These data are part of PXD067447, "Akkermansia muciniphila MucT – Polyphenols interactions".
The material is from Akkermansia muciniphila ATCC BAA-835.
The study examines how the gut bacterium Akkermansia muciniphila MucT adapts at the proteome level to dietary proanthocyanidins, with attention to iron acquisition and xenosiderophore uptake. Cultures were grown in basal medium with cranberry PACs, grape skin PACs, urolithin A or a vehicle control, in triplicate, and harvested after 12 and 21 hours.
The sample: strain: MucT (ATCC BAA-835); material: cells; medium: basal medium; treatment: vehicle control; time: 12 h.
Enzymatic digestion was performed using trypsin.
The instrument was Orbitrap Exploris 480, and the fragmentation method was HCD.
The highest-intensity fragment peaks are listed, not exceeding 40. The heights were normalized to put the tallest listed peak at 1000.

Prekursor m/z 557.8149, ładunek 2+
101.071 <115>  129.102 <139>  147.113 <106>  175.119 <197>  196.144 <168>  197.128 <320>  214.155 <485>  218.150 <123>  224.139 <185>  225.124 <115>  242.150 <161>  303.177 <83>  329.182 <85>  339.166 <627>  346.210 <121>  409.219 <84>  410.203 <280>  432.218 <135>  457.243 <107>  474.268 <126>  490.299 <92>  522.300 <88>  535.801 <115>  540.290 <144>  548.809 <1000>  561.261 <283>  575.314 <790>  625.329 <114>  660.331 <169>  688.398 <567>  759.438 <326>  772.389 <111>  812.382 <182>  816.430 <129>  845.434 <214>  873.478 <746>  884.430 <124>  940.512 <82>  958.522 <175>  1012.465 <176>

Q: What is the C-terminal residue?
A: K = lysine.

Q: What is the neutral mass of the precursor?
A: The neutral mass is 1113.615 Da, from (m/z − 1.00728) × 2.

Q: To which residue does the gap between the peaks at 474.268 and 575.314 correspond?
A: The difference is 101.046, which corresponds to threonine (T), residue mass 101.048.

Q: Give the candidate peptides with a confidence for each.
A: QLNALTQQAK [near certain]

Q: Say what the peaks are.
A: 101.071 (a1), 129.102 (y1-18), 147.113 (y1), 214.155 (a2), 218.150 (y2), 224.139 (b2-18), 225.124 (b2-17), 242.150 (b2), 329.182 (y3-17), 339.166 (b3-17), 346.210 (y3), 409.219 (b4-18), 410.203 (b4-17), 457.243 (y4-17), 474.268 (y4), 522.300 (b5-18), 548.809 (prec-18^2), 575.314 (y5), 688.398 (y6), 759.438 (y7), 873.478 (y8)
Probably co-isolated: IGRPDASDAEVEEAGR, 3+, precursor 557.94. Ions: 175.119 (y1), 303.177 (y3), 432.218 (y4), 561.261 (y5), 660.331 (y6), 1012.465 (b10)